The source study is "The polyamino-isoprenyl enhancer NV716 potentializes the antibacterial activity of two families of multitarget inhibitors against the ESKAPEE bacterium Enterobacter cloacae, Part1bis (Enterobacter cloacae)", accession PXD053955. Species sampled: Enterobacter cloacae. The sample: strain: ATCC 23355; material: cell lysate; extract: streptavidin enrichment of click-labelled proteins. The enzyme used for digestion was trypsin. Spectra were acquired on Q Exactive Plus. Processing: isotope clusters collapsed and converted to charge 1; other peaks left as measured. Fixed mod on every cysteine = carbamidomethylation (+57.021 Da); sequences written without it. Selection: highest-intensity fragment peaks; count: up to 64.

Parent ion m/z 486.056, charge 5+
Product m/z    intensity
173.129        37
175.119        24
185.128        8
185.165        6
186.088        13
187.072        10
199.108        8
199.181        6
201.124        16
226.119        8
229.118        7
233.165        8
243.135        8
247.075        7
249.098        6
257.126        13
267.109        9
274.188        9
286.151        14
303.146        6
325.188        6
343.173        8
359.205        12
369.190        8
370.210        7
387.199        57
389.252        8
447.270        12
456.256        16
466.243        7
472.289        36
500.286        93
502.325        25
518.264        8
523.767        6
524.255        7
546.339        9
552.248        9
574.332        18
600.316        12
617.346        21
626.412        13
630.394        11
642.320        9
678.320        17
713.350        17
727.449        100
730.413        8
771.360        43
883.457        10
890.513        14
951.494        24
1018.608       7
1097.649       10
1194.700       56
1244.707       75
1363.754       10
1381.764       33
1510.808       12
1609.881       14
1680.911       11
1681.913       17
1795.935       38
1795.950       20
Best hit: RETLMDAVEHPEKYPQLTIR
Confidence: confident, 99%
Modifications: none
Chemical formula: C106H172N30O33S
Share of listed intensity explained: 59%
Protein match: Autonomous glycyl radical cofactor (grcA, A0A7H8UED2)
Location: 80-99
Organism: Enterobacter cloacae
Neutral mass: 2425.244 Da
Order taken from the database: R1-E2, T18-I19
Peak assignments: {"175.119": "y1", "187.072": "int. DA", "201.124": "int. VE-CO", "226.119": "int. PQ", "229.118": "int. VE", "247.075": "int. MD", "249.098": "int. EH-H2O", "267.109": "int. EH", "286.151": "b2", "359.205": "a3", "369.190": "b3-H2O", "387.199": "b3", "389.252": "y3", "472.289": "a4", "500.286": "b4", "518.264": "int. PEKY", "574.332": "y9^2", "630.394": "y5", "642.320": "b16^3", "727.449": "y6", "890.513": "y7", "1018.608": "y8", "1244.707": "y10", "1363.754": "y11-H2O", "1381.764": "y11", "1510.808": "y12", "1609.881": "y13", "1680.911": "y14", "1681.913": "y14+i", "1795.935": "y15"}